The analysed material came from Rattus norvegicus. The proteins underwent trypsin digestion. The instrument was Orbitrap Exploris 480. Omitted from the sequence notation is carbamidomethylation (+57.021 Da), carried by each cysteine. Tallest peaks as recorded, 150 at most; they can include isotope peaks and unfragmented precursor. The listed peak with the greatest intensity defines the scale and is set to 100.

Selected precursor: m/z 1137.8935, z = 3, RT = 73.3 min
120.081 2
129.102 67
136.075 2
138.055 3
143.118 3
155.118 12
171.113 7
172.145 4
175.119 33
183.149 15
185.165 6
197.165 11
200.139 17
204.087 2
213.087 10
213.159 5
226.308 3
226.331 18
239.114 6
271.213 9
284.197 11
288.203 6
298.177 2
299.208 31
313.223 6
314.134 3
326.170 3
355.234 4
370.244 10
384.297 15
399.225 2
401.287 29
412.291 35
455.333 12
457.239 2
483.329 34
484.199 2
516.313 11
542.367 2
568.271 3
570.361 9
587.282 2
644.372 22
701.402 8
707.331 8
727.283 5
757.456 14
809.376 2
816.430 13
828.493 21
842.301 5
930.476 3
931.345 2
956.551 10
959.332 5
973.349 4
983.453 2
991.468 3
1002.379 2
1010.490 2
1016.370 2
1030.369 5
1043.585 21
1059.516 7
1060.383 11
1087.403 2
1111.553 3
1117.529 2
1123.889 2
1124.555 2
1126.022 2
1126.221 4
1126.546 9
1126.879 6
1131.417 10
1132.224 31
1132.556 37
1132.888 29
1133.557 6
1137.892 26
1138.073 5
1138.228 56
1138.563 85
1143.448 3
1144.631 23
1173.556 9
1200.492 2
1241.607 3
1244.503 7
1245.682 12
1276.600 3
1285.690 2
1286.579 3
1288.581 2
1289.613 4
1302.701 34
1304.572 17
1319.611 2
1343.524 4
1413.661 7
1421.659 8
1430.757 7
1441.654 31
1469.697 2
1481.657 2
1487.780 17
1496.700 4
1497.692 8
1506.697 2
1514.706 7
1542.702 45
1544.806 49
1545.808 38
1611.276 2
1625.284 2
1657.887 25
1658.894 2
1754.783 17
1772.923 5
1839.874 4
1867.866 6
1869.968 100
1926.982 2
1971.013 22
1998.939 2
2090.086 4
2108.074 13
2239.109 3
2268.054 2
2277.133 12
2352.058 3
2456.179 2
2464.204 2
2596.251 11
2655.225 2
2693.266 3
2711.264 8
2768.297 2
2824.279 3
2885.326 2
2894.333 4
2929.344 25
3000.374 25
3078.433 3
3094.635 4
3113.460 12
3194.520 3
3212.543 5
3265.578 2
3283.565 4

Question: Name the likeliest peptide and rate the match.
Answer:
1) KAVLASMDNENMHTPDIGGQGTTSQAIQDIIR - secure, 99%

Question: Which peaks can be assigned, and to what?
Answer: 143.118 int(AV-28), 171.113 int(AV), 172.145 a2, 175.119 y1, 185.165 int(VL-28), 200.139 b2, 213.087 int(PD), 213.159 int(VL), 239.114 int(HT), 271.213 a3, 284.197 int(AVL), 288.203 y2, 299.208 b3, 314.134 int(TPD), 326.170 int(PDI), 355.234 int(AVLA), 384.297 a4, 401.287 y3, 412.291 b4, 455.333 a5, 483.329 b5, 484.199 int(NMHT), 516.313 y4, 542.367 a6, 568.271 int(PDIGGQ), 570.361 b6, 587.282 b11(2+), 644.372 y5, 701.402 b7, 757.456 y6, 816.430 b8, 828.493 y7, 930.476 b9, 956.551 y8, 1043.585 y9, 1059.516 b10, 1111.553 y21-17(2+), 1132.224 precursor-17(3+), 1132.556 precursor-17(3+) iso1, 1132.888 precursor-17(3+) iso2, 1137.892 precursor(3+), 1138.228 precursor(3+) iso1, 1138.563 precursor(3+) iso2, 1144.631 y10, 1173.556 b11, 1241.607 y23(2+), 1245.682 y11, 1286.579 b12-18, 1289.613 y24-18(2+), 1302.701 y12, 1413.661 a13, 1421.659 y26(2+), 1430.757 y13, 1441.654 b13, 1487.780 y14, 1497.692 b29-17(2+), 1514.706 a14, 1542.702 b14, 1544.806 y15, 1545.808 y15 iso1, 1657.887 y16, 1658.894 y16 iso1, 1754.783 b16, 1772.923 y17, 1839.874 a17, 1867.866 b17, 1869.968 y18, 1971.013 y19, 2108.074 y20, 2239.109 y21, 2268.054 b22, 2352.058 b23-17, 2464.204 y23-18, 2596.251 y24, 2655.225 b26, 2693.266 y25-18, 2711.264 y25, 2768.297 b27, 2824.279 y26-18, 2929.344 y27, 3000.374 y28, 3113.460 y29, 3194.520 y30-18, 3212.543 y30, 3265.578 y31-18, 3283.565 y31